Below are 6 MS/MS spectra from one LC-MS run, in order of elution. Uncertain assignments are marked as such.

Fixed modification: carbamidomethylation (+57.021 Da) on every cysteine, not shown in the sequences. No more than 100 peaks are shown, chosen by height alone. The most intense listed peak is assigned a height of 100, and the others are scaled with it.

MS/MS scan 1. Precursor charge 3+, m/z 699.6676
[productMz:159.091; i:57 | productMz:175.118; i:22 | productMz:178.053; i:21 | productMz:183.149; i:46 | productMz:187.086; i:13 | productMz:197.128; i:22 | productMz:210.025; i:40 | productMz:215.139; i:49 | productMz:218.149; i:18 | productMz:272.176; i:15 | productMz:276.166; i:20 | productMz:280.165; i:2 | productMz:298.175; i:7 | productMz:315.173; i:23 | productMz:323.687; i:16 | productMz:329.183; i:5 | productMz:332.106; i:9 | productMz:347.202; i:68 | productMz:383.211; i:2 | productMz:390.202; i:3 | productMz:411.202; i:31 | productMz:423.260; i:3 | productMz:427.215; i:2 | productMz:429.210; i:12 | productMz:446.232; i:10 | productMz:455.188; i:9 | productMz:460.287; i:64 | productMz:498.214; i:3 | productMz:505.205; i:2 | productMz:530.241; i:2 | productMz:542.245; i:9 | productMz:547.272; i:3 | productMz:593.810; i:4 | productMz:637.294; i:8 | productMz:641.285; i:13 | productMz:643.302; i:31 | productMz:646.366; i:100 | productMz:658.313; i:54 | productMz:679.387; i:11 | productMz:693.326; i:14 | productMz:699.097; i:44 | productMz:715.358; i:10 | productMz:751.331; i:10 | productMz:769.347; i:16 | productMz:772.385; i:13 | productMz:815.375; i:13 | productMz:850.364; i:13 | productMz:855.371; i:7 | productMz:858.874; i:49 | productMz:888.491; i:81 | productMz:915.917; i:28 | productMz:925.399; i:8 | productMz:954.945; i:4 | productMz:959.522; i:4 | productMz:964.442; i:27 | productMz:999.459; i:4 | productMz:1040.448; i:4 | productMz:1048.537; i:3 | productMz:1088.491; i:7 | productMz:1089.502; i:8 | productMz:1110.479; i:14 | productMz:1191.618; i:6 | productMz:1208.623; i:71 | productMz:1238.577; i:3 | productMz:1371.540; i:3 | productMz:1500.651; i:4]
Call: not identified

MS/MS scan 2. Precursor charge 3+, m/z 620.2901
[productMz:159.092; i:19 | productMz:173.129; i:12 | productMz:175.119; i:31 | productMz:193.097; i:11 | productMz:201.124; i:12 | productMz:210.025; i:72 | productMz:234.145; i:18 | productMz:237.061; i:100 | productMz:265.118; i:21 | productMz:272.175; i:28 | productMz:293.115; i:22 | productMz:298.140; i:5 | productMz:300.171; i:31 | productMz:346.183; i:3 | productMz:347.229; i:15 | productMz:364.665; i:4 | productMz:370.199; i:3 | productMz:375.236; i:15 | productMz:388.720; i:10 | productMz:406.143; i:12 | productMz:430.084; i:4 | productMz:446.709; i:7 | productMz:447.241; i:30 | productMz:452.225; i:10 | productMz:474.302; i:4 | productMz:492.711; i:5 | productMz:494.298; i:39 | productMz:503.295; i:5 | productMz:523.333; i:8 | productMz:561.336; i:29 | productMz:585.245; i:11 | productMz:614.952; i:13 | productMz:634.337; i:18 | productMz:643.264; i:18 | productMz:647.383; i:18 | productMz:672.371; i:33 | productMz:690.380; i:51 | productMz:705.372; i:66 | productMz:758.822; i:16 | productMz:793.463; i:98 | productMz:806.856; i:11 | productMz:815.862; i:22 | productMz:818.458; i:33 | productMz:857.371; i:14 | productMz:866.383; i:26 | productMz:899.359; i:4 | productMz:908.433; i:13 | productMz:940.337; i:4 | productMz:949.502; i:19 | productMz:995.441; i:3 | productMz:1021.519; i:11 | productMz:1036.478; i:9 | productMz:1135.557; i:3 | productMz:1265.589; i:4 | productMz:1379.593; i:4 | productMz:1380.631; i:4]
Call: KTLVDEVCADESVLSR plus a calcium ion in place of two protons (+37.947 Da), site not determined
Estimated probability: 90%
Fragment matches: 175.119 (y1) | 375.236 (y3) | 474.302 (y4) | 561.336 (y5) | 690.380 (y6) | 1036.478 (y9) | 1135.557 (y10) | 758.822 (y13(2+)) | 298.140 (b5(2+)) | 585.245 (b10(2+)) | 672.371 (y6-H2O) | 806.856 (y14-NH3(2+)) | 857.371 (y15-NH3(2+))

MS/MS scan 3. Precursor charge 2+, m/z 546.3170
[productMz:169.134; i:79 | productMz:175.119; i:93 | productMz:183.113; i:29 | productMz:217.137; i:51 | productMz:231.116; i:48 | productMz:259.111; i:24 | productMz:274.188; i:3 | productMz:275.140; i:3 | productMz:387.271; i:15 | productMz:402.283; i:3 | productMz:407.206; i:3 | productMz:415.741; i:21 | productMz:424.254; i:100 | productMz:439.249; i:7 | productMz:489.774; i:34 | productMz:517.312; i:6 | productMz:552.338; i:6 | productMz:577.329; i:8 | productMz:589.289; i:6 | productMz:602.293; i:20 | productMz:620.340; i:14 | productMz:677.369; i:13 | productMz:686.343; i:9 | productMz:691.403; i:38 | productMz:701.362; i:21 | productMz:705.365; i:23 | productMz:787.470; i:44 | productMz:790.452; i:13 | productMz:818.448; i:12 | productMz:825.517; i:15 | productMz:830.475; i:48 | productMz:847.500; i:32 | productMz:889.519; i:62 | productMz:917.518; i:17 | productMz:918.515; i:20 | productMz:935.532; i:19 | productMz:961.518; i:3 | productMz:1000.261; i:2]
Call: LMPIVEIVR with a sodium ion in place of a proton (+21.982 Da) (unlocalised)
Estimated probability: 90%
Fragment matches: 175.119 (y1) | 274.188 (y2) | 387.271 (y3) | 847.500 (y7) | 424.254 (y7(2+)) | 489.774 (y8(2+)) | 705.365 (b6) | 818.448 (b7) | 917.518 (b8) | 620.340 (y5-NH3) | 830.475 (y7-NH3) | 415.741 (y7-NH3(2+)) | 961.518 (y8-NH3) | 217.137 (a2) | 677.369 (a6) | 790.452 (a7) | 889.519 (a8) | 918.515 (b8 isotope)

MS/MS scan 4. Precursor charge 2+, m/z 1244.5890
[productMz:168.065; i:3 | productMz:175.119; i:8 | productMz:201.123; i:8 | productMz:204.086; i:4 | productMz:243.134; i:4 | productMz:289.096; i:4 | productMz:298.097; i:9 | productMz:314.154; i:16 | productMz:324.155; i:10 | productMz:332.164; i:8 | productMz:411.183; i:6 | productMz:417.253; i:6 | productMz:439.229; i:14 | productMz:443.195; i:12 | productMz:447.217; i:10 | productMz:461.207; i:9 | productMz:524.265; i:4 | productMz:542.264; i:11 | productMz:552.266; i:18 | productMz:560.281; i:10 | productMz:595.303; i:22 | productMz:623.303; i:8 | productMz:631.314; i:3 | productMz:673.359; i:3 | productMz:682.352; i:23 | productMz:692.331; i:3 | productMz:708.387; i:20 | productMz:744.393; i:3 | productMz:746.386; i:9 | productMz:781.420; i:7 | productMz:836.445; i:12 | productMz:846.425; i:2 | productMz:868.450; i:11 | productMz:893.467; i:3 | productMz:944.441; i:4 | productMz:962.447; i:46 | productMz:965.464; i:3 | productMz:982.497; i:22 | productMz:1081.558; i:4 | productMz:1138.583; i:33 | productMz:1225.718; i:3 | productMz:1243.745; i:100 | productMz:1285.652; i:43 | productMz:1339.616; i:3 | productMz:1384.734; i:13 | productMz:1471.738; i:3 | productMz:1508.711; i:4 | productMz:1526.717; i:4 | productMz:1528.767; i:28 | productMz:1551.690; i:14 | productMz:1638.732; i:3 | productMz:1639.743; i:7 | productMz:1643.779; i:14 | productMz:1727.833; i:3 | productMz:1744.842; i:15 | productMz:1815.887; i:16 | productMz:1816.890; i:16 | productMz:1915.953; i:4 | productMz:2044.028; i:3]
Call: HCILAIQPDTEFTPPELDASSF
Estimated probability: 90%
Precursor error: +0.3 ppm
Order taken from the database: H1-C2, P8-T10, E11-T13, P14-F22
Fragment matches: 962.447 (y9) | 1339.616 (y12) | 298.097 (b2) | 411.183 (b3) | 524.265 (b4) | 595.303 (b5) | 708.387 (b6) | 836.445 (b7) | 944.441 (y9-H2O) | 1508.711 (b13-H2O) | 324.155 (internal PPE) | 552.266 (internal PPELD) | 623.303 (internal PPELDA)

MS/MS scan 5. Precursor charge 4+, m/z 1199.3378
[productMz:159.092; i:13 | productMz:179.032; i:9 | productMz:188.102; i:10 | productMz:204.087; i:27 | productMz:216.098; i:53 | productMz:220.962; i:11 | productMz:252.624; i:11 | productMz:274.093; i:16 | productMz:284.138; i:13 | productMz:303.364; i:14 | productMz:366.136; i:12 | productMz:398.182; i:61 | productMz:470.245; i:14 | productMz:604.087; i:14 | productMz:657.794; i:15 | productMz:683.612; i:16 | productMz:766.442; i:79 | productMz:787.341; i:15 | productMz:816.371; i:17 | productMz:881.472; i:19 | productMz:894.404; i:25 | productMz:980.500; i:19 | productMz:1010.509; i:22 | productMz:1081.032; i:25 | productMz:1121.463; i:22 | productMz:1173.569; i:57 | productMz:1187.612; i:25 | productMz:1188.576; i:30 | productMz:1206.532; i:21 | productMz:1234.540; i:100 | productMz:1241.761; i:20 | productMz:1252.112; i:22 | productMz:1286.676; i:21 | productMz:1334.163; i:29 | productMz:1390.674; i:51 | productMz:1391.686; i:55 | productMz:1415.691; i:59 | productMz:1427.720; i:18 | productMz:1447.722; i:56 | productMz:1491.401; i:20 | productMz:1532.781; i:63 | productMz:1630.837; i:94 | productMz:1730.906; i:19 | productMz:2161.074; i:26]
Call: NTNNN(deam)EYNRLPWNVGLLNYETIAEETVSKEIYEDTYTLLR as its M+1 isotope
Estimated probability: 25%
Alternatives: NTNNNEYN(deam)RLPWNVGLLNYETIAEETVSKEIYEDTYTLLR as its M+1 isotope, 25%; NTNN(deam)NEYNRLPWNVGLLNYETIAEETVSKEIYEDTYTLLR as its M+1 isotope, 20%; NTN(deam)NNEYNRLPWNVGLLNYETIAEETVSKEIYEDTYTLLR as its M+1 isotope, 20%; another sequence or form, 10%
Fragment matches for the first candidate: 766.442 (y6) | 881.472 (y7) | 1010.509 (y8) | 1173.569 (y9) | 1286.676 (y10) | 1415.691 (y11) | 1630.837 (y13) | 980.500 (y16(2+)) | 1187.612 (y20(2+)) | 1252.112 (y21(2+)) | 1390.674 (y23(2+)) | 216.098 (b2) | 1121.463 (b9) | 1234.540 (b10) | 816.371 (b13(2+)) | 894.404 (b15(2+)) | 657.794 (b11-NH3(2+)) | 188.102 (a2) | 284.138 (internal PW) | 398.182 (internal PWN) | 159.092 (Imm-W)

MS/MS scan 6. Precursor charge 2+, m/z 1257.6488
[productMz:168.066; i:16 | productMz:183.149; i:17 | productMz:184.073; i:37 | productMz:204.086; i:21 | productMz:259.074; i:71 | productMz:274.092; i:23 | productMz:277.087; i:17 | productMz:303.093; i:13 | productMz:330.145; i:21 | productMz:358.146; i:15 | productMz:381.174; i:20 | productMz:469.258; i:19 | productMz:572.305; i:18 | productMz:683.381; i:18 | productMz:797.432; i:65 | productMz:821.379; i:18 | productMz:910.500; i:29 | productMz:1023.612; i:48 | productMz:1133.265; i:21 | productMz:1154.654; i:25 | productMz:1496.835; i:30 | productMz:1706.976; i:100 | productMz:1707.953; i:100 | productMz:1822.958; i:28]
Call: EM(ox)VSDLDPLTQLMLINTIFFR as its M+2 isotope
Estimated probability: 90%
Order taken from the database: E1-M2, V3-D7, P8-L9, T10-L12, T17-I18, F19-R21
Fragment matches: 469.258 (y3) | 683.381 (y5) | 797.432 (y6) | 910.500 (y7) | 1023.612 (y8) | 1154.654 (y9) | 1496.835 (y12) | 1706.976 (y14) | 277.087 (b2) | 259.074 (b2-H2O) | 358.146 (b3-H2O)

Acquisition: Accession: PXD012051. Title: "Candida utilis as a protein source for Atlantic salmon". The sample was taken from Salmo salar. Conditions of this sample: material: blood plasma. Proteolytic enzyme: trypsin. Acquired on Q Exactive.